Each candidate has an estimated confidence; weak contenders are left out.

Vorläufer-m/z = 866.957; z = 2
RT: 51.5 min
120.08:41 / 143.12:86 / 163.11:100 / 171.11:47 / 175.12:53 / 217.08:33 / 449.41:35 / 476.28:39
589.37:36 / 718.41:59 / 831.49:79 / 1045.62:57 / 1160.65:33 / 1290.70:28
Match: GLGTDEDTLIEILTSR - 99%
Molecular formula: C73H125N19O29
Calculated monoisotopic mass: 1731.8891 Da
Matched intensity: 72%
Backbone bonds with an ion: 8 of 15
Interpreted peaks:
- y1, 175.12
- y4, 476.28
- y5, 589.37
- y6, 718.41
- y7, 831.49
- y9, 1045.62
- y10, 1160.65
- b2, 171.11
- a2, 143.12
- internal-TD, 217.08

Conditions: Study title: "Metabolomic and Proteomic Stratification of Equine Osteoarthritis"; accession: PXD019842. Sample origin: Equus caballus. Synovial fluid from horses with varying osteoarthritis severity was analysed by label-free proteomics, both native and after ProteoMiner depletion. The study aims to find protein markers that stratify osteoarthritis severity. Recorded for this sample: material: synovial fluid; extract: native (no depletion). The proteins had been digested by trypsin. These spectra were measured on Q Exactive.